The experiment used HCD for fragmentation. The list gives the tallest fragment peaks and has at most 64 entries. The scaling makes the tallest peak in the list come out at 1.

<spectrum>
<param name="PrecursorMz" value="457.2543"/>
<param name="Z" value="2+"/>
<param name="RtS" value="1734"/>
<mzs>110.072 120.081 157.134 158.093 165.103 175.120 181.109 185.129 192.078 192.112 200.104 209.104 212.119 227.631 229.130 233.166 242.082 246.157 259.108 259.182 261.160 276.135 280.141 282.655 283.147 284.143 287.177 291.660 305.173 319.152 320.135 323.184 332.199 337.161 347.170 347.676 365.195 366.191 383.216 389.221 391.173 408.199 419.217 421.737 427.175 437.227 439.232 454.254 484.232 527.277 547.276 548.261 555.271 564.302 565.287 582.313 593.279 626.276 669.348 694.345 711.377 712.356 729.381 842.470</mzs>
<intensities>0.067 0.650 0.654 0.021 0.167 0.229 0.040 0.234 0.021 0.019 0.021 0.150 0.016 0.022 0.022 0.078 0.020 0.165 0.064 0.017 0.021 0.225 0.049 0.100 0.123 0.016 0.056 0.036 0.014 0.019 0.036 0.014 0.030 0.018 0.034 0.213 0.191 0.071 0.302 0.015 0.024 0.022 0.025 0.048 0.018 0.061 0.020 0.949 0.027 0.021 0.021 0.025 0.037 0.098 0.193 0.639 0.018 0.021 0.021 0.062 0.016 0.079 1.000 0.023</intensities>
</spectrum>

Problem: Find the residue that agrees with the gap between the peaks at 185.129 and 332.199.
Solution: A difference of 147.070 is observed; it matches phenylalanine (F), residue mass 147.068.

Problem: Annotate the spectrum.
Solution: 175.120 y1 | 246.157 y2 | 383.216 y3 | 454.254 y4 | 227.631 y4(2+) | 582.313 y5 | 291.660 y5(2+) | 729.381 y6 | 365.195 y6(2+) | 842.470 y7 | 421.737 y7(2+) | 185.129 b2 | 332.199 b3 | 158.093 y1-NH3 | 229.130 y2-NH3 | 366.191 y3-NH3 | 437.227 y4-NH3 | 565.287 y5-NH3 | 283.147 y5-NH3(2+) | 712.356 y6-NH3 | 157.134 a2 | 181.109 internal AH-CO | 200.104 internal QA | 209.104 internal AH | 233.166 internal LF-CO | 261.160 internal LF | 276.135 internal FQ | 280.141 internal AHA | 337.161 internal QAH | 347.170 internal FQA | 389.221 internal LFQ | 408.199 internal QAHA | 484.232 internal FQAH | 110.072 H immonium | 120.081 F immonium

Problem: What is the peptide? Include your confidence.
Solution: ALFQAHAR (99%)

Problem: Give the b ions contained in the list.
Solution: b2 and b3.

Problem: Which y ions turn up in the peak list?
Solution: y1, y2, y3, y4, y5, y6 and y7.

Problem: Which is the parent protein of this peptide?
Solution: Acyl-coenzyme A thioesterase 1 (ACOT1, Q86TX2), residues 44 to 51; number of other genes with the same peptide: 1.